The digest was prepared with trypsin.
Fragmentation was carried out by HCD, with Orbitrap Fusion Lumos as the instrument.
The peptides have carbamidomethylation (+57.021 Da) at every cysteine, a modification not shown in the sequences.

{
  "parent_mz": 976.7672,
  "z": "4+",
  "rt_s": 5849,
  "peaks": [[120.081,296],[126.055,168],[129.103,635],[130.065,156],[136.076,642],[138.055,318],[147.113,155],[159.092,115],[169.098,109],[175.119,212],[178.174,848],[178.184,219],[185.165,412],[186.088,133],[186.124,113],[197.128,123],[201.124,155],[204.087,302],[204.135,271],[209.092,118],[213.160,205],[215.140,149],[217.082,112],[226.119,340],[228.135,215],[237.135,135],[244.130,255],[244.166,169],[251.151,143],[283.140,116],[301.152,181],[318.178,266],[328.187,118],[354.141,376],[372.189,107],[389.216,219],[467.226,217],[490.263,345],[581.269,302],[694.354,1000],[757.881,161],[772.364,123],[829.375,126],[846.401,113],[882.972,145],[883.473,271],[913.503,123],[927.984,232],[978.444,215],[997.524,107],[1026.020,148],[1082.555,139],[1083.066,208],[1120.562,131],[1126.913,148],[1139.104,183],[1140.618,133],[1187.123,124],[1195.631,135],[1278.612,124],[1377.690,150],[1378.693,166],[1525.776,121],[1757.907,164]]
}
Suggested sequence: IVDKASELGYSDVHLLLGNDGLRFLLDDMTITANGK [probable, 90%]
Modified residues: none
Precursor mass error: +7.9 ppm
Explained intensity: 42%
Bonds covered: 14 of 35
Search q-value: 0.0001
Residues whose order the peaks leave open: I1-V2, K4-G9, Y10-V13, G18-D20, G21-I31
Matched peaks:
120.081: imm. F
129.103: y1-H2O
136.076: imm. Y
147.113: y1
185.165: a2
186.124: y2-H2O
204.135: y2
213.160: b2
301.152: y3-NH3
318.178: y3
328.187: b3
372.189: y4-NH3
389.216: y4
467.226: y9-NH3^2+
490.263: y5
757.881: b14^2+
882.972: y16^2+
883.473: y16^2+ M+1
913.503: b9
1026.020: y19^2+
1082.555: y20^2+
1083.066: y20^2+ M+1
1139.104: y21^2+
1187.123: y22-NH3^2+
1377.690: b13
1378.693: b13 M+1